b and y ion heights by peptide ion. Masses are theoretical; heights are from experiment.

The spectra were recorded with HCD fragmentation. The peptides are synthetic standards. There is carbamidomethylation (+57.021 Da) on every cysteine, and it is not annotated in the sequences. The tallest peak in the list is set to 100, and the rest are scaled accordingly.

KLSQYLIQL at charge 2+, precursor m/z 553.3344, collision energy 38
132.102 53 y1
242.186 10 b2
260.160 26 y2
310.674 2 b5^2+
329.218 6 b3
373.245 2 y3
457.277 33 b4
620.340 88 b5
733.424 100 b6
846.508 27 b7
974.567 4 b8

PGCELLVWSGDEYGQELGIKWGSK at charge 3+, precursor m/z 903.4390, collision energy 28
147.113 12 y1
155.081 15 b2
234.145 12 y2
291.166 34 y3
315.112 44 b3
444.155 63 b4
444.769 7 y8^2+
477.246 59 y4
509.290 7 y9^2+
557.239 76 b5
601.830 20 y11^2+
605.341 54 y5
670.323 100 b6
683.362 12 y12^2+
718.425 10 y6
747.883 12 y13^2+
769.391 98 b7
775.446 68 y7
805.396 7 y14^2+
833.907 22 y15^2+
877.423 51 y16^2+
888.530 46 y8
955.471 32 b8
970.463 88 y17^2+
1017.573 39 y9
1019.997 49 y18^2+
1042.503 5 b9
1076.539 37 y19^2+
1133.081 20 y20^2+
1145.631 15 y10
1197.602 10 y21^2+
1202.653 59 y11
1214.551 7 b11
1277.618 7 y22^2+
1306.129 10 y23^2+
1343.594 17 b12
1365.716 22 y12
1494.759 7 y13
1666.807 10 y15
1753.839 12 y16

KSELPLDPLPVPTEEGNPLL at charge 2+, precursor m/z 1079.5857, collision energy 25
342.239 100 y3
458.261 30 b4
668.398 20 b6
783.425 70 b7
908.970 30 b17^2+
957.496 30 b18^2+
969.489 80 y9
993.562 60 b9
1014.038 50 b19^2+
1165.610 40 y11
1189.683 90 b11
1375.747 20 y13

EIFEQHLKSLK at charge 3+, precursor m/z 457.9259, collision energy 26
147.113 5 y1
243.134 2 b2
294.708 2 y5^2+
347.229 2 y3
363.237 4 y6^2+
427.266 7 y7^2+
491.788 34 y8^2+
565.322 100 y9^2+
588.408 2 y5
621.864 4 y10^2+
725.467 4 y6